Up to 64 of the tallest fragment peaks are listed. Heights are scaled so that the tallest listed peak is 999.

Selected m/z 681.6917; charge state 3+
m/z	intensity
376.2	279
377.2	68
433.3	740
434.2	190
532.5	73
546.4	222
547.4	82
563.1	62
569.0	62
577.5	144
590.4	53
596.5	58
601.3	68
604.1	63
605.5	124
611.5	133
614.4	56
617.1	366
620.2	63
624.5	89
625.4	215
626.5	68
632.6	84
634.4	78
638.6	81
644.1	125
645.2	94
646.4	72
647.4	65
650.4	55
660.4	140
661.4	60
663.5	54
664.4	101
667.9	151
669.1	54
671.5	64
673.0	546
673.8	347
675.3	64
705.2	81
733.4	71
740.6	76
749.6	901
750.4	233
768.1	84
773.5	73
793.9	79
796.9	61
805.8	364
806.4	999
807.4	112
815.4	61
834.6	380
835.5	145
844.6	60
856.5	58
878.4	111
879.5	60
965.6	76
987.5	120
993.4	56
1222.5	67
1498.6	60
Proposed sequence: (tmt)-SFLTAEDC(nem)FELGK(tmt) - high
Mods: a TMT 6/10/11-plex tag on the N-terminus, N-ethylmaleimide on C8 and a TMT 6/10/11-plex tag on K13
Formula: C87[13C]8H145N17[15N]2O28S
Calculated mass: 2042.0436 Da
Error: +4.7 ppm
Explained intensity: 42%
Protein's organism: Mus musculus
Observed mass: 2042.053 Da
Order not fixed by the main ion series: S1-L3, T4-E6, F9-E10
What each peak is: 376.2 = y(1) | 377.2 = y(1) isotope | 433.3 = y(2) | 434.2 = y(2) isotope | 546.4 = y(3) | 547.4 = y(3) isotope | 577.5 = b(3) | 611.5 = b(8)++ | 650.4 = a(4) | 660.4 = b(4)-H2O | 661.4 = b(4)-H2O isotope | 740.6 = b(10)-H2O++ | 749.6 = b(10)++ or b(5) | 796.9 = b(11)-H2O++ | 805.8 = b(11)++ | 834.6 = b(12)++ | 878.4 = b(6) | 879.5 = b(6) isotope | 993.4 = b(7)

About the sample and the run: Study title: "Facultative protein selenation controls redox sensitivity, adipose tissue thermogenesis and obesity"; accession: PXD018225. Sample source (organism): Mus musculus. Peptides were generated by digestion with trypsin. The measurements used LTQ Orbitrap Velos as the mass spectrometer and CID for fragmentation. MS2 resolution: low (0.5 m/z tolerance).